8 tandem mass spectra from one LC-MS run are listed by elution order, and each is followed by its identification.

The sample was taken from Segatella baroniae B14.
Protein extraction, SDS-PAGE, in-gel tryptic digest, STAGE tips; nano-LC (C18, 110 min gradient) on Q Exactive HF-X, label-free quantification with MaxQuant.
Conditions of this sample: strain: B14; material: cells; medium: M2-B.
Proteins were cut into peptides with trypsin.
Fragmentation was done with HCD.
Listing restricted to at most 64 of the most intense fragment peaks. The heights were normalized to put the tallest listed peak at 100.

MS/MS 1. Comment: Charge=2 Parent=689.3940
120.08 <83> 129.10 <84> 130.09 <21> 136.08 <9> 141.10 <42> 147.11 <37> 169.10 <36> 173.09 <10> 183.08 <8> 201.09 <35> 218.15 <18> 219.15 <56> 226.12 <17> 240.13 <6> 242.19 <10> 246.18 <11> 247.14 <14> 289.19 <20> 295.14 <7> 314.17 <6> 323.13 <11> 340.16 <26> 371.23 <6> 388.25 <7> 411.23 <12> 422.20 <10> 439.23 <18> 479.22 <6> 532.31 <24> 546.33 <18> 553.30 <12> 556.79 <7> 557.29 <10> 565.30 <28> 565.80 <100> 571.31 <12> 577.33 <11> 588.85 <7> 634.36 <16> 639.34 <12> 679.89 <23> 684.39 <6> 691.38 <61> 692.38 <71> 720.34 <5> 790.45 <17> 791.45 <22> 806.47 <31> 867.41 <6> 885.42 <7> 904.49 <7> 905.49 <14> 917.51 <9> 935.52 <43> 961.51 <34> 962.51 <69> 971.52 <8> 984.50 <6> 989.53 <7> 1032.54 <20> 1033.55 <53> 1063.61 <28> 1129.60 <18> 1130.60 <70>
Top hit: EAIKELFGTVAAK as its M+1 isotope
Confidence: 0.99
Chemical formula: C63H105N15O19
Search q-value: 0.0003
Peak assignments:
m/z 120.08: immonium F
m/z 129.10: y1-H2O
m/z 130.09: y1-NH3
m/z 147.11: y1
m/z 173.09: a2
m/z 183.08: b2-H2O
m/z 201.09: b2
m/z 218.15: y2
m/z 289.19: y3
m/z 314.17: b3
m/z 371.23: y4-NH3
m/z 388.25: y4
m/z 532.31: y10(2+)
m/z 546.33: y6
m/z 553.30: b5-H2O
m/z 571.31: b5
m/z 588.85: y11(2+)
m/z 679.89: precursor-H2O(2+)
m/z 684.39: b6
m/z 806.47: y8
m/z 917.51: y9-H2O
m/z 935.52: y9
m/z 971.52: b9-H2O
m/z 989.53: b9
m/z 1063.61: y10

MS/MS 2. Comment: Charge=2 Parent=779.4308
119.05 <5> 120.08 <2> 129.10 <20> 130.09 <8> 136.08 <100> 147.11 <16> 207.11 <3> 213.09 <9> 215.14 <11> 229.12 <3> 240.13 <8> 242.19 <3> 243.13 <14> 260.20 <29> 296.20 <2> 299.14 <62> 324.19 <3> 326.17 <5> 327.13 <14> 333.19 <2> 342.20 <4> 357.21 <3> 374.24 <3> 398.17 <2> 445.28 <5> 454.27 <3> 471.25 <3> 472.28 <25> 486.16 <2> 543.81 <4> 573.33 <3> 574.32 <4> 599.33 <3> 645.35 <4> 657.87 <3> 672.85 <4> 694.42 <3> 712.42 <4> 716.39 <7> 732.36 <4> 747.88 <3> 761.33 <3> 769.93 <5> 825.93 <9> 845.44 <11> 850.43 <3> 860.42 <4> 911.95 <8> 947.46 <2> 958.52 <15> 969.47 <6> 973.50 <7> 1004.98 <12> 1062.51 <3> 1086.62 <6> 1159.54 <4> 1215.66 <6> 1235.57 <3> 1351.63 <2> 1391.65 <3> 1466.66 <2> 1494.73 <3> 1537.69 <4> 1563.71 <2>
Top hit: ELVEKLEAAEANLK as its M+1 isotope
Confidence: 0.99
Chemical formula: C68H117N17O24
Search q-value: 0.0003
Peak assignments:
m/z 129.10: y1-H2O
m/z 130.09: y1-NH3
m/z 147.11: y1
m/z 215.14: a2
m/z 242.19: y2-H2O
m/z 243.13: b2
m/z 260.20: y2
m/z 324.19: b3-H2O
m/z 342.20: b3
m/z 357.21: y3-NH3
m/z 374.24: y3
m/z 445.28: y4
m/z 471.25: b4
m/z 543.81: y10(2+)
m/z 574.32: y5
m/z 599.33: b5
m/z 645.35: y6
m/z 657.87: y12(2+)
m/z 694.42: b6-H2O
m/z 712.42: b6
m/z 716.39: y7
m/z 769.93: precursor-H2O(2+)
m/z 845.44: y8
m/z 958.52: y9
m/z 1086.62: y10
m/z 1215.66: y11

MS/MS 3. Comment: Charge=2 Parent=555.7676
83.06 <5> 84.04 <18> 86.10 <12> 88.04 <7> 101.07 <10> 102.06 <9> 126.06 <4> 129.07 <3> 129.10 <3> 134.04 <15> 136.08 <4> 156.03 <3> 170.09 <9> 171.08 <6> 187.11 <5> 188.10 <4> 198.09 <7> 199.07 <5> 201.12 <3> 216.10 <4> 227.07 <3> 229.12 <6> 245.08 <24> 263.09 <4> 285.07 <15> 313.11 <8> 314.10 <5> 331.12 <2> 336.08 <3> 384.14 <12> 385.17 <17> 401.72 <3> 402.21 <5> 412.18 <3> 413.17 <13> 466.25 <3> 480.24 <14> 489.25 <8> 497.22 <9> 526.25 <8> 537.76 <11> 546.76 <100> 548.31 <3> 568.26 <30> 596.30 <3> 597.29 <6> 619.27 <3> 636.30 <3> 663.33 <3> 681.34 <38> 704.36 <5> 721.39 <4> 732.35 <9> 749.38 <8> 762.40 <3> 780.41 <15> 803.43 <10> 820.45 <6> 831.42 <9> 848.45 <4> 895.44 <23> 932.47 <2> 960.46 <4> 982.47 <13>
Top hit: QSDVLAIVED, carrying a sodium ion in place of a proton (+21.982 Da) at an undetermined site
Confidence: 0.90
Peak assignments:
m/z 84.04: immonium Q-NH3
m/z 86.10: immonium L/I
m/z 88.04: immonium D
m/z 101.07: a1
m/z 134.04: y1
m/z 188.10: a2
m/z 198.09: b2-H2O
m/z 199.07: b2-NH3
m/z 216.10: b2
m/z 285.07: y2
m/z 313.11: b3-H2O
m/z 314.10: b3-NH3
m/z 331.12: b3
m/z 384.14: y3
m/z 412.18: b4-H2O
m/z 413.17: b4-NH3
m/z 497.22: y4
m/z 526.25: b5-NH3
m/z 546.76: precursor-H2O(2+)
m/z 568.26: y5
m/z 596.30: b6-H2O
m/z 597.29: b6-NH3
m/z 663.33: y6-H2O
m/z 681.34: y6
m/z 762.40: y7-H2O
m/z 780.41: y7
m/z 895.44: y8
m/z 960.46: b9-NH3
m/z 982.47: y9

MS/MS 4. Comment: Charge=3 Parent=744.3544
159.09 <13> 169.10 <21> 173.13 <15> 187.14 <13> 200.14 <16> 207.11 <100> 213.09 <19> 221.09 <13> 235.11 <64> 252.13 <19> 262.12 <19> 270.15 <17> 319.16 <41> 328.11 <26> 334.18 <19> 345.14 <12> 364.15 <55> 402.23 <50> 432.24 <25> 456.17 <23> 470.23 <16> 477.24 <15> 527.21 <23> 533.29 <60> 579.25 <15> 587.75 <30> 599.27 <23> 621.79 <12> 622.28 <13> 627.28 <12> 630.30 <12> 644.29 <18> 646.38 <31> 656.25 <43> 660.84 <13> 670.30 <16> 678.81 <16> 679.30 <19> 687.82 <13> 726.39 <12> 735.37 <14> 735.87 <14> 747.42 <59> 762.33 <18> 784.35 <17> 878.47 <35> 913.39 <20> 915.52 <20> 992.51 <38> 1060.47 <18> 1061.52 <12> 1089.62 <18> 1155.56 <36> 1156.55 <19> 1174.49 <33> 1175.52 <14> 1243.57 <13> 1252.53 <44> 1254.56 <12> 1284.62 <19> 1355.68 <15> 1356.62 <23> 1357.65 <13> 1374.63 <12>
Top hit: AYELPATEAEYNMTITIGDK as its M+1 isotope
Confidence: 0.99
Chemical formula: C98H152N22O35S
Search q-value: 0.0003
Peak assignments:
m/z 207.11: a2
m/z 235.11: b2
m/z 252.13: int PAT-H2O
m/z 270.15: int PAT
m/z 319.16: y3
m/z 364.15: b3
m/z 432.24: y4
m/z 477.24: b4
m/z 533.29: y5
m/z 599.27: int PATEAE
m/z 646.38: y6
m/z 747.42: y7
m/z 878.47: y8
m/z 992.51: y9
m/z 1155.56: y10
m/z 1284.62: y11

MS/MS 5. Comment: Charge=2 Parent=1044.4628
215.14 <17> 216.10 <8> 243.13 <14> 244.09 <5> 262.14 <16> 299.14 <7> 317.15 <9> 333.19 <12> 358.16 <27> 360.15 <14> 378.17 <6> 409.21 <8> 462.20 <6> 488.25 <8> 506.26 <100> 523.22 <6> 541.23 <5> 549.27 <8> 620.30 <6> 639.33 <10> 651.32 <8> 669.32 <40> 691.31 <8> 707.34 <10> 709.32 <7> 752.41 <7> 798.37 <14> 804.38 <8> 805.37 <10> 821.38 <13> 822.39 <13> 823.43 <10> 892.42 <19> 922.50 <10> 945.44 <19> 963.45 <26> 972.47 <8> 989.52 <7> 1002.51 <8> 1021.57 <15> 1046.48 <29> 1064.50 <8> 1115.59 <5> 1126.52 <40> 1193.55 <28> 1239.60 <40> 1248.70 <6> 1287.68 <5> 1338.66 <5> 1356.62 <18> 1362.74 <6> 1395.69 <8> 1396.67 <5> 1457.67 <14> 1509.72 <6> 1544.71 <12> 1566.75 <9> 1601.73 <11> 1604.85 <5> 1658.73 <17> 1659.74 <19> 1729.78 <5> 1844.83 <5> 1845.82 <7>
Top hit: LEDAGGSTYFTFEYPFDK as its M+1 isotope
Confidence: 0.99
Chemical formula: C98H131N19O32
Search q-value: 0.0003
Peak assignments:
m/z 215.14: a2
m/z 243.13: b2
m/z 244.09: int DAG
m/z 262.14: y2
m/z 358.16: b3
m/z 360.15: int PFD
m/z 378.17: int TFE
m/z 409.21: y3
m/z 488.25: y4-H2O
m/z 506.26: y4
m/z 523.22: int YPFD
m/z 541.23: int TFEY
m/z 651.32: y5-H2O
m/z 669.32: y5
m/z 798.37: y6
m/z 945.44: y7
m/z 1046.48: y8
m/z 1193.55: y9
m/z 1356.62: y10
m/z 1457.67: y11
m/z 1544.71: y12
m/z 1601.73: y13
m/z 1658.73: y14
m/z 1659.74: y14 13C
m/z 1729.78: y15

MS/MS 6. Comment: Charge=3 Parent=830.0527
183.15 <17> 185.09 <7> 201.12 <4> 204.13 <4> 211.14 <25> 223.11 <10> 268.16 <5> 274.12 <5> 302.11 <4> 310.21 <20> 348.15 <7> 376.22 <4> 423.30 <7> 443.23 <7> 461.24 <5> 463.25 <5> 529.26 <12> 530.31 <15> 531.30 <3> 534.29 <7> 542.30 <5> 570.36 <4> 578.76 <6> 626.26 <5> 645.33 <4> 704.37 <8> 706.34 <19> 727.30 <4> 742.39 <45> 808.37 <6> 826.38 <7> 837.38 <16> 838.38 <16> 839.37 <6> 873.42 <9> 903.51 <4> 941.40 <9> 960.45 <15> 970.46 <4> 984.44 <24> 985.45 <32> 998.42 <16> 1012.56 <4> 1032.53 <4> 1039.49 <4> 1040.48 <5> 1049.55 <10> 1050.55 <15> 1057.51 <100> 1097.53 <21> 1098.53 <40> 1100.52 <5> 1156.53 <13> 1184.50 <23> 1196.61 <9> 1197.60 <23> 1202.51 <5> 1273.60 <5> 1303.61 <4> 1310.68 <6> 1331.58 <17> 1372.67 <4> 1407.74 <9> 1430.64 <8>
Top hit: IDMHETVDGWFVPSMPDLNQR as its M+1 isotope
Confidence: 0.99
Chemical formula: C109H163N29O34S2
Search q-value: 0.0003
Peak assignments:
m/z 201.12: a2
m/z 529.26: y9(2+)
m/z 530.31: y4
m/z 626.26: b5
m/z 645.33: y5
m/z 727.30: b6
m/z 742.39: y6
m/z 808.37: b7-H2O
m/z 826.38: b7
m/z 873.42: y7
m/z 941.40: b8
m/z 960.45: y8
m/z 998.42: b9
m/z 1039.49: y9-H2O
m/z 1040.48: y9-NH3
m/z 1057.51: y9
m/z 1184.50: b10
m/z 1331.58: b11
m/z 1430.64: b12

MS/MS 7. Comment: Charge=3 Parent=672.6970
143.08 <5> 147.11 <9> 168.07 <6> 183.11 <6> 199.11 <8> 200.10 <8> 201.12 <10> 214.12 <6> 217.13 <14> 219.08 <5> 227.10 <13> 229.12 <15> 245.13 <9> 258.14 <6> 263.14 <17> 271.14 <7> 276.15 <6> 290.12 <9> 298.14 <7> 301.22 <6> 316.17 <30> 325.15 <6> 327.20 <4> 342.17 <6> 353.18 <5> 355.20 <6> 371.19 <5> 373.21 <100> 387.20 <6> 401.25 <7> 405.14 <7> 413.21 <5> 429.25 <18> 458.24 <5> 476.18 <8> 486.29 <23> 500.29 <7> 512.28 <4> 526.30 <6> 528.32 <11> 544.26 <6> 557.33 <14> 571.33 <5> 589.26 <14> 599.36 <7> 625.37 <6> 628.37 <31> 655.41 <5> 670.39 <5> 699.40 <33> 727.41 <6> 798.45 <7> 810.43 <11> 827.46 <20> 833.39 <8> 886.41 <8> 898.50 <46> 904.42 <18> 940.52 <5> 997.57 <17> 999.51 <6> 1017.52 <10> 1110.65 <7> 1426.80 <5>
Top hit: LDSMAAPFALVAQAAALPEK as its M+2 isotope
Confidence: 0.99
Chemical formula: C91H148N22O27S
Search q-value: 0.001
Peak assignments:
m/z 143.08: int AA
m/z 147.11: y1
m/z 199.11: int PE-CO
m/z 200.10: int AQ
m/z 201.12: a2
m/z 214.12: int AAA
m/z 219.08: int SM
m/z 227.10: int PE
m/z 229.12: b2
m/z 258.14: y2-H2O
m/z 271.14: int AQA
m/z 276.15: y2
m/z 290.12: int SMA
m/z 298.14: b3-H2O
m/z 316.17: int APF
m/z 327.20: int AAAL
m/z 342.17: int AQAA
m/z 355.20: y3-H2O
m/z 373.21: y3
m/z 387.20: int AAPF
m/z 405.14: int DSMA
m/z 429.25: int PFAL
m/z 486.29: y4
m/z 557.33: y5
m/z 589.26: b6
m/z 599.36: int PFALVA
m/z 628.37: y6
m/z 699.40: y7
m/z 810.43: y8-NH3
m/z 827.46: y8
m/z 833.39: b8
m/z 886.41: b9-H2O
m/z 898.50: y9
m/z 904.42: b9
m/z 997.57: y10
m/z 1110.65: y11

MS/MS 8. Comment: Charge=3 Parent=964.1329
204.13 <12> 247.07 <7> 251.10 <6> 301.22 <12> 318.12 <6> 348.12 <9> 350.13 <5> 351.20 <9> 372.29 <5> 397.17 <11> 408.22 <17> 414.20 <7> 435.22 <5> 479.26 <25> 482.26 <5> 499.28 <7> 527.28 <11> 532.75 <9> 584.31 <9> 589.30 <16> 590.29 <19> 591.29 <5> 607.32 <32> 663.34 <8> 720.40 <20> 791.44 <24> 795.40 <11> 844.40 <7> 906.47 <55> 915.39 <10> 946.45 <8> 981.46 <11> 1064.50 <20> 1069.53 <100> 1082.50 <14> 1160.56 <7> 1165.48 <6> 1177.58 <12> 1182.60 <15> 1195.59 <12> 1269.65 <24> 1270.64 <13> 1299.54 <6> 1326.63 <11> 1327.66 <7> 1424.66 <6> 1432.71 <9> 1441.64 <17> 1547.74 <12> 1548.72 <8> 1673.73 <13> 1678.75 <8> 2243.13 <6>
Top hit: QLDGLGPNGETIM[+15.9949]DYSIYDAIQAGFGK as its M+1 isotope
Confidence: 0.90
Chemical formula: C127H193N31O44S
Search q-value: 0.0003
Peak assignments:
m/z 204.13: y2
m/z 251.10: int YS
m/z 350.13: int YDA
m/z 351.20: y3
m/z 397.17: b4-NH3
m/z 408.22: y4
m/z 414.20: b4
m/z 479.26: y5
m/z 499.28: a5
m/z 527.28: b5
m/z 584.31: b6
m/z 590.29: y6-NH3
m/z 607.32: y6
m/z 663.34: b7-H2O
m/z 720.40: y7
m/z 791.44: y8
m/z 795.40: b8
m/z 906.47: y9
m/z 946.45: y17-NH3(2+)
m/z 981.46: b10
m/z 1064.50: b11-H2O
m/z 1069.53: y10
m/z 1082.50: b11
m/z 1177.58: b12-H2O
m/z 1182.60: y11
m/z 1195.59: b12
m/z 1269.65: y12
m/z 1432.71: y13
m/z 1547.74: y14